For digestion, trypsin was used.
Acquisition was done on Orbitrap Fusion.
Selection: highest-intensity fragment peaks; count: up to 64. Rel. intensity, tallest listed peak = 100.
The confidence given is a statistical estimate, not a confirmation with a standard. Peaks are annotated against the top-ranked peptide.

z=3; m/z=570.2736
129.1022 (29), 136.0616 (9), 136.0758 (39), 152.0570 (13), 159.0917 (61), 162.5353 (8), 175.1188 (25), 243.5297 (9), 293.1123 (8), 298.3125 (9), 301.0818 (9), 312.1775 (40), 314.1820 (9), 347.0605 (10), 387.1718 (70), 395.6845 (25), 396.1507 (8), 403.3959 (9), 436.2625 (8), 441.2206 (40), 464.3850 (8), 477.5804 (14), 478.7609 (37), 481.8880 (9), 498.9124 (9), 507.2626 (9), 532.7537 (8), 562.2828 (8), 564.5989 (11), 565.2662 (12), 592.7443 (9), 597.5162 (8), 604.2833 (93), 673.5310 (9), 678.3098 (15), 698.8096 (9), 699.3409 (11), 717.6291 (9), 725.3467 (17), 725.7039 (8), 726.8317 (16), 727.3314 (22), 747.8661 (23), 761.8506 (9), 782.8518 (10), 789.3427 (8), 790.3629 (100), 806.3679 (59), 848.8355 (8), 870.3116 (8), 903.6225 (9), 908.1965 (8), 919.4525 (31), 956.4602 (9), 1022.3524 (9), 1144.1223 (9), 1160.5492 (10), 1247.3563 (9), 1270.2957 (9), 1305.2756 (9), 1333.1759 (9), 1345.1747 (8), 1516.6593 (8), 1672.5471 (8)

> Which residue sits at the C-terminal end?
Arginine, symbol R.

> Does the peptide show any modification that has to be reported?
No.

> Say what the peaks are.
175.1188 y1 +R, 312.1775 y2 +H, 441.2206 y3 +E, 604.2833 y4 +Y, 790.3629 y5 +W, 395.6845 y5^2, 1160.5492 y9, 726.8317 y11^2 +YE, 678.3098 b5, 806.3679 b7 +AG, 919.4525 b8 +I, 387.1718 y5-17^2, 789.3427 b7-17, 564.5989 parent-17^3, 293.1123 internal-YE, 136.0758 immonium Y, 159.0917 immonium W, 727.3314 y11^2 M+1

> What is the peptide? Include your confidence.
KQYEEAGIWYEHR
Confidence in the match: firm

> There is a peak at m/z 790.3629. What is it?
The signal at m/z 790.3629 is annotated y5: the last 5 residues (WYEHR), charge 1+.

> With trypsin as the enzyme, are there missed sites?
Total missed: 1 (after K1).